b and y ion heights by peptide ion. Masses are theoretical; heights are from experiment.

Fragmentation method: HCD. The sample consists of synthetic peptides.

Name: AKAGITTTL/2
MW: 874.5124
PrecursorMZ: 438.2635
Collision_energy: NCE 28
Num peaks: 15
132.1019 99 y1
200.1394 32 b2
233.1496 100 y2
271.1765 5 b3
271.6685 2 b6^2+
322.1923 1 b7^2+
328.1979 8 b4
334.1973 6 y3
435.2449 7 y4
441.2820 30 b5
542.3297 27 b6
643.3774 38 b7
676.3876 3 y7
744.4250 45 b8
804.4825 7 y8

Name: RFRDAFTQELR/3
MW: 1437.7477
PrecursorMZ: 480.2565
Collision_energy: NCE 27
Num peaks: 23
175.1190 13 y1
230.6426 2 b3^2+
288.1561 34 b4^2+
288.2030 50 y2
323.6746 4 b5^2+
323.6796 4 y5^2+
397.2088 3 b6^2+
397.2138 3 y6^2+
417.2456 4 y3
447.7327 2 b7^2+
490.2458 1 y8^2+
511.7620 8 b8^2+
545.3042 9 y4
575.3049 1 b4
576.2833 100 b9^2+
632.8253 16 b10^2+
641.8306 11 y10^2+
646.3420 10 b5
646.3519 10 y5
793.4104 4 b6
793.4203 4 y6
864.4574 16 y7
979.4843 2 y8

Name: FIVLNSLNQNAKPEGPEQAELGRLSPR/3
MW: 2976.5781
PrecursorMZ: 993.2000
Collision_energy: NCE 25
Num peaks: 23
261.1598 46 b2
360.2282 38 b3
399.7509 6 y7^2+
473.3122 7 b4
563.8200 5 y10^2+
587.3552 6 b5
674.3872 6 b6
705.3784 20 y13^2+
769.8997 3 y14^2+
818.4261 100 y15^2+
882.4736 14 y16^2+
917.9921 9 y17^2+
975.0136 15 y18^2+
1039.0428 11 y19^2+
1096.0643 33 y20^2+
1152.6063 16 y21^2+
1196.1224 29 y22^2+
1253.1438 41 y23^2+
1253.6561 53 b23^2+
1309.6859 27 y24^2+
1310.1981 29 b24^2+
1342.7478 4 b12
1359.2201 25 y25^2+

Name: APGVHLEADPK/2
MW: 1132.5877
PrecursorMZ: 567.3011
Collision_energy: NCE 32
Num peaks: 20
147.1128 13 y1
169.0972 4 b2
226.1186 8 b3
244.1656 100 y2
325.1870 11 b4
359.1925 2 y3
405.2112 8 y7^2+
430.2296 3 y4
462.2459 6 b5
483.2562 8 y9^2+
531.7825 29 y10^2+
559.2722 7 y5
575.3300 5 b6
672.3563 10 y6
704.3726 5 b7
775.4097 3 b8
809.4152 20 y7
890.4366 43 b9
908.4836 2 y8
965.5051 12 y9

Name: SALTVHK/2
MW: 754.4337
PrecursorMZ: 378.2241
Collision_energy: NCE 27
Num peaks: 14
147.1128 9 y1
159.0764 53 b2
242.6475 1 y4^2+
272.1605 5 b3
284.1717 39 y2
299.1896 28 y5^2+
334.7081 16 y6^2+
373.2082 2 b4
383.2401 17 y3
472.2766 1 b5
484.2878 68 y4
597.3719 100 y5
609.3355 2 b6
668.4090 11 y6

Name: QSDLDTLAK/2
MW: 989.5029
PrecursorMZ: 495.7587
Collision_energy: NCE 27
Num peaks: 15
147.1128 26 y1
216.0979 8 b2
218.1499 37 y2
330.7000 4 y6^2+
331.1248 2 b3
331.2340 13 y3
388.2134 3 y7^2+
431.7295 2 y8^2+
432.2816 46 y4
444.2089 1 b4
547.3086 100 y5
559.2358 1 b5
660.3926 26 y6
775.4196 31 y7
862.4517 16 y8

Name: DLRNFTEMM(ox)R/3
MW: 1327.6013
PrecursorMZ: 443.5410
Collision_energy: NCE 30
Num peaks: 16
175.1190 28 y1
227.1011 4 y3^2+
229.1183 11 b2
250.1348 2 b4^2+
322.1544 20 y2
323.6690 7 b5^2+
374.1928 11 b6^2+
385.2194 19 b3
453.1948 70 y3
499.2623 67 b4
550.7524 15 y8^2+
582.2374 100 y4
646.3307 62 b5
683.2851 23 y5
747.3784 13 b6
876.4210 7 b7

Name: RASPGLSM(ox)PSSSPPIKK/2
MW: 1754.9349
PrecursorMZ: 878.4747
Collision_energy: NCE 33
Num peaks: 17
147.1128 10 y1
275.2078 52 y2
315.1775 16 b3
485.3446 11 y4
500.7477 15 b10^2+
582.3973 100 y5
636.3061 7 b13^2+
669.3679 7 b7
684.8325 10 b14^2+
764.9056 4 y15^2+
805.4219 7 b16^2+
816.4033 28 b8
940.5462 14 y9
1000.4880 6 b10
1087.5200 10 b11
1174.5521 71 b12
1481.7417 28 b15

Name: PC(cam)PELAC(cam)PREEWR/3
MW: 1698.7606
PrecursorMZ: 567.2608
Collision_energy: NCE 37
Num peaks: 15
175.1190 13 y1
258.0907 23 b2
361.1983 31 y2
436.7223 3 y6^2+
484.1860 1 b4
490.2408 3 y3
516.7376 2 y7^2+
552.2562 8 y8^2+
608.7982 22 y9^2+
619.2834 2 y4
673.3195 14 y10^2+
721.8459 100 y11^2+
801.8612 15 y12^2+
872.4373 2 y6
1103.5051 1 y8

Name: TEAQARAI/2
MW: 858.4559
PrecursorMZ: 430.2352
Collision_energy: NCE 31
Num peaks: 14
132.1019 2 y1
203.1390 2 y2
231.0975 32 b2
279.6715 1 y5^2+
302.1347 3 b3
315.1901 1 y6^2+
359.2401 5 y3
364.6879 1 b7^2+
430.2773 24 y4
558.3358 25 y5
629.3729 100 y6
657.3315 1 b6
728.3686 1 b7
758.4155 11 y7

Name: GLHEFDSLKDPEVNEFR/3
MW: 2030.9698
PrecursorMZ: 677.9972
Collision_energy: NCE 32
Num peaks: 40
171.1128 1 b2
175.1190 7 y1
226.1186 4 y3^2+
308.1717 24 b3
322.1874 20 y2
393.6745 1 b7^2+
437.2143 18 b4
445.7220 29 y7^2+
451.2299 3 y3
503.2354 2 y8^2+
514.2640 1 b9^2+
565.2729 17 y4
567.2829 7 y9^2+
571.7775 14 b10^2+
584.2827 6 b5
620.3038 1 b11^2+
623.8250 1 y10^2+
664.3413 26 y5
667.3409 3 y11^2+
684.8251 1 b12^2+
699.3097 9 b6
724.8544 2 y12^2+
734.3594 1 b13^2+
786.3417 12 b7
793.3839 15 y6
798.3887 6 y13^2+
855.9021 1 b15^2+
862.9099 7 y14^2+
890.4366 100 y7
899.4258 8 b8
931.4394 3 y15^2+
1005.4636 25 y8
1027.5208 1 b9
1133.5586 6 y9
1142.5476 4 b10
1246.6426 1 y10
1333.6747 1 y11
1368.6431 1 b12
1448.7015 1 y12
1595.7700 1 y13

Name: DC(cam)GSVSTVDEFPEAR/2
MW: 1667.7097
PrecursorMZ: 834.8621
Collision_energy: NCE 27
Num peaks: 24
175.1190 4 y1
246.1561 7 y2
276.0649 21 b2
333.0863 10 b3
375.1987 2 y3
420.1183 19 b4
472.2514 44 y4
519.1868 12 b5
606.2188 6 b6
619.3198 21 y5
697.3333 2 y13^2+
707.2665 2 b7
748.3624 14 y6
806.3349 3 b8
863.3893 49 y7
921.3618 1 b9
962.4578 26 y8
1050.4044 2 b10
1063.5055 33 y9
1150.5375 100 y10
1197.4729 3 b11
1249.6060 21 y11
1336.6379 8 y12
1393.6594 15 y13